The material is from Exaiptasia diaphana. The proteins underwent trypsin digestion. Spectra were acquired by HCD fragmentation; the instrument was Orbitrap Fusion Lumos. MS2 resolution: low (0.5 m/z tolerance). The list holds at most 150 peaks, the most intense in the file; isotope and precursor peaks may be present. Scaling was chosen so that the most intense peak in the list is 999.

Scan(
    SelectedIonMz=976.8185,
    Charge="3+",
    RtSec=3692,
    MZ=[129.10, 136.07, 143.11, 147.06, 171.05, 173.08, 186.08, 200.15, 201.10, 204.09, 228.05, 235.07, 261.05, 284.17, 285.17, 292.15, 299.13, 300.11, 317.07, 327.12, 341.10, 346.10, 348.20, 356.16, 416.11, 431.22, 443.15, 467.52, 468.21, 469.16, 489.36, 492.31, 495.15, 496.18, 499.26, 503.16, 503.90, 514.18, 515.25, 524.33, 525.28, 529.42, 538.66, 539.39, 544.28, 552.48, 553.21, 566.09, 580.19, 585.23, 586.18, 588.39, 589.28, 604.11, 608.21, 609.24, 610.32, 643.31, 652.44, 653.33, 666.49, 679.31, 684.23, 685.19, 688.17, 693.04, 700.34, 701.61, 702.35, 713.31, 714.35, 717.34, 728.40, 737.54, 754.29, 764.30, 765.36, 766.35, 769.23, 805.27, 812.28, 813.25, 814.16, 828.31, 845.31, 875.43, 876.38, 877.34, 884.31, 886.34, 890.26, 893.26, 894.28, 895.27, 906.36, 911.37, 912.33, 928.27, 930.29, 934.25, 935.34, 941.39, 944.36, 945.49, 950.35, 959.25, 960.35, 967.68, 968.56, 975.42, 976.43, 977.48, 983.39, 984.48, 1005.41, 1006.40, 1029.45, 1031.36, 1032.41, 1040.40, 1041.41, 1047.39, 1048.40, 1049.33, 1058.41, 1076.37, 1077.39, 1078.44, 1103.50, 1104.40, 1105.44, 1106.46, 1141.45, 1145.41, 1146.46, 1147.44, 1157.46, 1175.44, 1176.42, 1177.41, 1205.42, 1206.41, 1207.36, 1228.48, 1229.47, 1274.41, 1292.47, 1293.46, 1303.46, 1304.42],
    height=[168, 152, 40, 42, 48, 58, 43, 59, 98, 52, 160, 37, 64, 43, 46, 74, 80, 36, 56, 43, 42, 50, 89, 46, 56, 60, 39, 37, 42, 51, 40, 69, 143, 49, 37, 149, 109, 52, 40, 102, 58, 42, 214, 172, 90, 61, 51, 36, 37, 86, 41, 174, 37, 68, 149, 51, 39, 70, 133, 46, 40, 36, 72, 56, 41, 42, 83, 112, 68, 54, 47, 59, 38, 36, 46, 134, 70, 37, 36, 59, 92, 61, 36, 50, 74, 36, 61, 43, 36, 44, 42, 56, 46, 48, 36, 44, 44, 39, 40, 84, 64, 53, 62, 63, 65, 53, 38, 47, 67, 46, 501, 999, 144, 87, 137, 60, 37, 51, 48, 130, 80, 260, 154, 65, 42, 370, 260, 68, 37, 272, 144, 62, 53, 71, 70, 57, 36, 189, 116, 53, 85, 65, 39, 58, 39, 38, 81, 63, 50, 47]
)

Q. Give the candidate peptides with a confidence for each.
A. VTYKPSEEAAVQVAYSTGPGEGVIM[Oxidation]SNK - 0.99

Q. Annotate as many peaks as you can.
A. y1-H2O at 129.10; imm(Y) at 136.07; y1 at 147.06; b2 at 201.10; y2 at 261.05; b3-H2O at 346.10; y4 at 495.15; y4 iso1 at 496.18; b9^2+ at 503.16; b10^2+ at 538.66; b11^2+ at 588.39; y5 at 608.21; y5 iso1 at 609.24; b12^2+ at 652.44; b14^2+ at 737.54; y7 at 764.30; y7 iso1 at 765.36; b7 at 805.27; y8 at 893.26; b18^2+ at 941.39; y9 at 950.35; b9 at 1005.41; b9 iso1 at 1006.40; y10-H2O at 1029.45; y10 at 1047.39; y10 iso1 at 1048.40; b10-H2O at 1058.41; b10 at 1076.37; b10 iso1 at 1077.39; y11 at 1104.40; y11 iso1 at 1105.44; b11-H2O at 1157.46; b11 at 1175.44; b11 iso1 at 1176.42; y12 at 1205.42; y12 iso1 at 1206.41; y13 at 1292.47; y13 iso1 at 1293.46; b12 at 1303.46; b12 iso1 at 1304.42

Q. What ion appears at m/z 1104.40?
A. m/z 1104.40 is due to y11, that is, the last 11 residues (GPGEGVIMSNK), charge 1+.

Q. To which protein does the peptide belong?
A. Translocon-associated protein subunit beta (A0A913XIR3), residues 145 to 172.

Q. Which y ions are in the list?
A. y1, y2, y4, y5, y7, y8, y9, y10, y11, y12 and y13.

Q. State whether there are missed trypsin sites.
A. The peptide contains none.